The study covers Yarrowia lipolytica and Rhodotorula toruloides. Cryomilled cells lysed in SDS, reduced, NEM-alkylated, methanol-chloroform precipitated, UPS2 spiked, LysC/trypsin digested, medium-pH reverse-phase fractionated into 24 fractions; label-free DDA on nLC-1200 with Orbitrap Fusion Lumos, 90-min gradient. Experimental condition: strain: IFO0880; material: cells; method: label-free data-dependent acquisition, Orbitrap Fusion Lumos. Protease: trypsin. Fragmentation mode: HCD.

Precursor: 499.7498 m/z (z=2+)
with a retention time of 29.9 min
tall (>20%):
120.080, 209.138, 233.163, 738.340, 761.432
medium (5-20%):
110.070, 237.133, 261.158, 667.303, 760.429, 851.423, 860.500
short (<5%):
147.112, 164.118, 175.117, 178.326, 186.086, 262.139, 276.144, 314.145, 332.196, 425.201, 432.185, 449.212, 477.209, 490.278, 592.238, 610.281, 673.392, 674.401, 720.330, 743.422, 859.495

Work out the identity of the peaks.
[(147.112, "y1 +K"), (262.139, "y2 +D"), (425.201, "y3 +Y"), (610.281, "y5 +GQ"), (667.303, "y6 +G"), (738.340, "y7 +A"), (851.423, "y8 +I"), (261.158, "b2 +FI"), (332.196, "b3 +A"), (720.330, "b7-NH3"), (233.163, "a2"), (186.086, "int(GQ)"), (314.145, "int(AGGQ)"), (120.080, "F immonium")]

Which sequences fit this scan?
FIAGGQYDK [99%]

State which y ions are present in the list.
y1, y2, y3, y5, y6, y7 and y8.

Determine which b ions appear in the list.
b2 and b3.

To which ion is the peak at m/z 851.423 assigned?
Assignment for m/z 851.423: y8, i.e. the last 8 residues (IAGGQYDK), charge 1+.

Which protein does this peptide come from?
RHTO0S13e02454g1_1 (RHTO0S_13e02454g, A0A061BBW7, Rhodotorula toruloides), residues 511 to 519; it is shared, with other genes numbering 3.